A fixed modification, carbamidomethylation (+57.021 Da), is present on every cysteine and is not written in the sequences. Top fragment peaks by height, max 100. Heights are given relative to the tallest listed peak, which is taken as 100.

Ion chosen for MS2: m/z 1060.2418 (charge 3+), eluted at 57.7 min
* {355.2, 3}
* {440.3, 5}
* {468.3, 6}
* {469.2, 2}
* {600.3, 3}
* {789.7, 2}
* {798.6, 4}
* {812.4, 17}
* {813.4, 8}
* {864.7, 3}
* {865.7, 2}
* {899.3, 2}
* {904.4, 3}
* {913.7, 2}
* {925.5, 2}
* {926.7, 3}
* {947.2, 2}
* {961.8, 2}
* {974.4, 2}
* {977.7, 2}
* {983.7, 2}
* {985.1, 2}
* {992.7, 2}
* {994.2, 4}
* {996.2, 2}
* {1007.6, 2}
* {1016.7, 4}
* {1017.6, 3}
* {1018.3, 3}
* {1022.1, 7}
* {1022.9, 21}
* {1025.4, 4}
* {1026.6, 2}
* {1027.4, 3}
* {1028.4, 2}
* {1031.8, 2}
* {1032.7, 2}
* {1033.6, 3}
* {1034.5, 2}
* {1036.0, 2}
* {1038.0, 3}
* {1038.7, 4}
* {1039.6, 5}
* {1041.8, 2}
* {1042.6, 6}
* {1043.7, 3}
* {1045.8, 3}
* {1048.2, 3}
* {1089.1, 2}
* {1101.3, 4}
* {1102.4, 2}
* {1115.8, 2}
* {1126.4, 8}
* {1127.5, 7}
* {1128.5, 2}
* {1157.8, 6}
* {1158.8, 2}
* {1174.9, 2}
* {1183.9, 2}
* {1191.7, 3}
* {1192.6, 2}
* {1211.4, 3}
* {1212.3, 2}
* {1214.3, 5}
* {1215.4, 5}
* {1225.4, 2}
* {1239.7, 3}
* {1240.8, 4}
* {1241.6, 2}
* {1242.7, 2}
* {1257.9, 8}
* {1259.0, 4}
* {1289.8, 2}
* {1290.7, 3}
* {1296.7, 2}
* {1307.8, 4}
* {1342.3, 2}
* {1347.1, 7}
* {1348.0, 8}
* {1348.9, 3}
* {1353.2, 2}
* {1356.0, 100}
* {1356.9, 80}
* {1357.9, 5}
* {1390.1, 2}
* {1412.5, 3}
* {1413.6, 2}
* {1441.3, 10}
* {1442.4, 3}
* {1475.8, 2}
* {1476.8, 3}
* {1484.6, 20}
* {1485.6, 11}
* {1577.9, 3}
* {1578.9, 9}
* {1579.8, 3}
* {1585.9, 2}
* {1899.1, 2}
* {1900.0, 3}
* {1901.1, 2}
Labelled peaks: none made
Interpretation: none found

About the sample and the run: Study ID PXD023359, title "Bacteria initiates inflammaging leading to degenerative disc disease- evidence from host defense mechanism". Source organism: Homo sapiens. The study asks whether bacteria trigger innate immune stimulation and inflammaging that lead to degenerative disc disease. It compares the proteomes of nucleus pulposus tissue from normal discs of brain-dead organ donors with herniated discs from microdiscectomy and degenerated discs from spinal fusion. Recorded for this sample: clinical group: herniated disc. Digestion of the proteins employed trypsin. Instrument = LTQ Orbitrap Velos; fragmentation = CID. Expect fragment mass errors of up to 0.5 m/z.